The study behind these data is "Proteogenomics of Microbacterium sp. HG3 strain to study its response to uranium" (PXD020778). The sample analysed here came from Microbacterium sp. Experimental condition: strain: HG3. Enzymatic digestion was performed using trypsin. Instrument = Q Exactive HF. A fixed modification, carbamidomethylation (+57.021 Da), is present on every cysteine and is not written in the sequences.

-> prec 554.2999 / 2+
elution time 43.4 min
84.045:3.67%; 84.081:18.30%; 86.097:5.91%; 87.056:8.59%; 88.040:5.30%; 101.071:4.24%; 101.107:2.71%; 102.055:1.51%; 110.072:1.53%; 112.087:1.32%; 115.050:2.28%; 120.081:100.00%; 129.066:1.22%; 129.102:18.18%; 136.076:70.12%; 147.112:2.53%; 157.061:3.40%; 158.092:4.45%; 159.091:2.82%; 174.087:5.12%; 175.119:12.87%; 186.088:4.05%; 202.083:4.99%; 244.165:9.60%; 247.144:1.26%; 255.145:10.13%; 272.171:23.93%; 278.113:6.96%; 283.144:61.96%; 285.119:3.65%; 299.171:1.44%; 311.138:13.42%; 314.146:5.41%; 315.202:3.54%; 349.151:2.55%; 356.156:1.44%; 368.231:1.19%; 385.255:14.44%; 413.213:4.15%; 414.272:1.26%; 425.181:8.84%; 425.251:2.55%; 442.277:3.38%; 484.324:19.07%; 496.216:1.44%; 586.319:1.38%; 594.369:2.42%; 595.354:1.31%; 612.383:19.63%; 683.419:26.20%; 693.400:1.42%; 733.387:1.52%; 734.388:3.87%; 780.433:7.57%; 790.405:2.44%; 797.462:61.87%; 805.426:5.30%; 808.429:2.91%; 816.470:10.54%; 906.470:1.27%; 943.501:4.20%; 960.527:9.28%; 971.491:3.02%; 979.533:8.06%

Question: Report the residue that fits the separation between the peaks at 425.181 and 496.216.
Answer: Subtraction gives 71.035, which matches the residue mass of alanine (A) (71.037).

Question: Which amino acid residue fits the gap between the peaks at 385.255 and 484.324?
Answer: The residue mass of valine (V) is 99.068, which matches the gap of 99.069.

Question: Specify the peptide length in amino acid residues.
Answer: It contains 9 residues.

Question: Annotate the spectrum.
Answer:
mz,ion
175.119,y1
272.171,y2
385.255,y3
484.324,y4
612.383,y5
683.419,y6
797.462,y7
960.527,y8
311.138,b2
425.181,b3
496.216,b4
158.092,y1-NH3
255.145,y2-NH3
368.231,y3-NH3
595.354,y5-NH3
780.433,y7-NH3
943.501,y8-NH3
283.144,a2
186.088,int(NA)
278.113,int(YN)
299.171,int(AQV)
314.146,int(NAQ)
349.151,int(YNA)
413.213,int(NAQV)
84.045,immonium Q-NH3
86.097,immonium L/I
87.056,immonium N
101.071,immonium Q
112.087,immonium R-NH3
120.081,immonium F
136.076,immonium Y

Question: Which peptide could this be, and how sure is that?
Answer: FYNAQVLPR
Confidence in the match: very high

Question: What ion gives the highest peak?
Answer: The identity of the m/z 120.081 peak is immonium F: the immonium ion of phenylalanine.

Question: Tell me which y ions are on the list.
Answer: y1, y2, y3, y4, y5, y6, y7 and y8.